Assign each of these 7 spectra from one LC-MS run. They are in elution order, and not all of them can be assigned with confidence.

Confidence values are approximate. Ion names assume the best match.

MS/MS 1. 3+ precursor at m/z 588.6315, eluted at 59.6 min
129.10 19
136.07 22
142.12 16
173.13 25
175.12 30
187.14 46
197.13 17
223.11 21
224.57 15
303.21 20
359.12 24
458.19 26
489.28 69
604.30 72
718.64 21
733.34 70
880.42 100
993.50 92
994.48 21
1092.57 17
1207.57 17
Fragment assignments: y1 +R 175.12; y2 +K 303.21; y4 +GE 489.28; y5 +N[Deamidated] 604.30; y6 +E 733.34; y7 +F 880.42; y8 +I 993.50; y9 +V 1092.57; y10 +D 1207.57; b2-H2O 197.13; a2 187.14; int(DQD) 359.12; int(VDQD) 458.19
Sequence: ITVDQDVIFEN[Deamidated]GEKR 0.99
Elemental formula: C76H122N20O28
Precursor error: -0.6 ppm
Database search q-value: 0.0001
Precursor neutral mass: 1762.873 Da

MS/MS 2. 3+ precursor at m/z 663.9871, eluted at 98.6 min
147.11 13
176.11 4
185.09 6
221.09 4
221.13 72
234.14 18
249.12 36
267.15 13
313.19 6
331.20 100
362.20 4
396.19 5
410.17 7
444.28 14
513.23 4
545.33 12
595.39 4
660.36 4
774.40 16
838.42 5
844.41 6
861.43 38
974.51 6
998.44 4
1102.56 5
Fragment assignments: y1 +K 147.11; y2 +S 234.14; y3 +P 331.20; y4 +L 444.28; y5 +T 545.33; y6 +N[Deamidated] 660.36; y7 +N 774.40; y8 +S 861.43; y9 +L 974.51; b2 +TF 249.12; b3 +F 396.19; y3-H2O 313.19; y8-NH3 844.41; a2 221.13; int(PS) 185.09; int(FFD) 410.17
Sequence: TFFFDETGALSNN[Deamidated]TLPSK 0.85; TFFFDETGALSN[Deamidated]NTLPSK 0.10
The fragments leave the site open.
Elemental formula: C90H132N20O31
Precursor error: +1.4 ppm
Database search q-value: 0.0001
Precursor neutral mass: 1988.939 Da

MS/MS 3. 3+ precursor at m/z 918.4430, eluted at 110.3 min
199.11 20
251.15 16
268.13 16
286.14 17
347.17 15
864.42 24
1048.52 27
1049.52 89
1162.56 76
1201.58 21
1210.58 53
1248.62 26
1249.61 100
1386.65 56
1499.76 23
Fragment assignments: y3 +GN[Deamidated]R 347.17; y7 864.42; y9 +GQ 1049.52; y11 +SL 1249.61; y12 +H 1386.65; y13 +L 1499.76; y22++ 1210.58; y22-H2O++ 1201.58; int(PT) 199.11; int(LH) 251.15; int(PTS-H2O) 268.13; int(PTS) 286.14
Sequence: GIYPTSANFSTDLHSLGQFIQEGN[Deamidated]R 0.85
Elemental formula: C121H181N33O41
Precursor error: -0.8 ppm
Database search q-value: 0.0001
Precursor neutral mass: 2752.307 Da

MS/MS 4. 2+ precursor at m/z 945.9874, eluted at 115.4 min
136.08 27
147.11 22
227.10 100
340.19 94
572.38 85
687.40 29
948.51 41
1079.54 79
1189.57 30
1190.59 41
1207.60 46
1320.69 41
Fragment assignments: y1 +K 147.11; y6 572.38; y7 +N[Deamidated] 687.40; y9 +FN 948.51; y10 +M 1079.54; y11 +Q 1207.60; y12 +I 1320.69; y11-NH3 1190.59; int(PE) 227.10; int(PEL) 340.19
Sequence: GSSPELIQMFNN[Deamidated]GLAALK 0.90
Elemental formula: C83H135N21O27S
Precursor error: +2.4 ppm
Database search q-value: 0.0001
Precursor neutral mass: 1889.960 Da

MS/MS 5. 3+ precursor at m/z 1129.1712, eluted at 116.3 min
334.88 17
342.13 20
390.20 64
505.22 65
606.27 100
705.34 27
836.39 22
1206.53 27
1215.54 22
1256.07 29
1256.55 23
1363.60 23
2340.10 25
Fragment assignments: y3 +NEK 390.20; y4 +D 505.22; y5 +T 606.27; y6 +V 705.34; y7 +M 836.39; y10 +SQ[Deamidated]Y 1215.54; y20++ 1206.53; y21++ +V 1256.07
Sequence: GMETELDVVEGMQFDRGYLSQ[Deamidated]YMVTDNEK 0.80; GMETELDVVEGMQ[Deamidated]FDRGYLSQYMVTDNEK 0.05
The fragments leave the site open.
Precursor neutral mass: 3384.492 Da

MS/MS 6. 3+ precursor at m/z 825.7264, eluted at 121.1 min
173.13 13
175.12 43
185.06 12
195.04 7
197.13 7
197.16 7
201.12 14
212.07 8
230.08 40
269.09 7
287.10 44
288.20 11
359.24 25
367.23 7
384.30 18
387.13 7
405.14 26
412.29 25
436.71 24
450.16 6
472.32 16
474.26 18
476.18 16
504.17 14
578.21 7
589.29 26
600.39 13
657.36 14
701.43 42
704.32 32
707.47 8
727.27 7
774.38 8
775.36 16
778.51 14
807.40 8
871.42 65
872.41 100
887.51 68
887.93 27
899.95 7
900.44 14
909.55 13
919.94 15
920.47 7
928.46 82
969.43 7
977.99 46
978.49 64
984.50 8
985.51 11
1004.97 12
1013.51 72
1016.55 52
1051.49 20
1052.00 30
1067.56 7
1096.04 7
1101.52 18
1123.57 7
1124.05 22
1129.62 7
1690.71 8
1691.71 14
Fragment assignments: nothing assigned
Sequence: no confident match
Precursor neutral mass: 2474.157 Da

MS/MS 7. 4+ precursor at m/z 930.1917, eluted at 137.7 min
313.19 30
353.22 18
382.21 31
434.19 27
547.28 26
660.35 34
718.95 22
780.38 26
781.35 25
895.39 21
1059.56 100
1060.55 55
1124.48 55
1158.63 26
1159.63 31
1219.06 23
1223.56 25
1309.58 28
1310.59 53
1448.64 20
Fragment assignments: y6 781.35; y9 +LDD 1124.48; y10 +V 1223.56; y11 +S 1310.59; b3 +ALQ 313.19; b4-H2O 382.21
Sequence: ALQSVATFDAYIYEKLEQEAHSVLDDYEN[Deamidated]QAR 0.35; ALQSVATFDAYIYEKLEQEAHSVLDDYENQ[Deamidated]AR 0.20
The fragments leave the site open.
Precursor neutral mass: 3716.738 Da

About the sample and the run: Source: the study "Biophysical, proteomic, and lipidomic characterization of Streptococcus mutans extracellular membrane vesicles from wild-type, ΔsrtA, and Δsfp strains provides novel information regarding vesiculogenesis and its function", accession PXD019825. Species sampled: Streptococcus mutans serotype C. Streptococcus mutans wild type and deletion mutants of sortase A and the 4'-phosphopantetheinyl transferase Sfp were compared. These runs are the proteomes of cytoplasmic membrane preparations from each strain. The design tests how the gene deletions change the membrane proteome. Conditions of this sample: material: cytoplasmic membrane; medium: Terleckyj defined medium; genotype: sfp deletion. Digestion of the proteins employed trypsin. Tandem mass spectra were obtained on Q Exactive HF.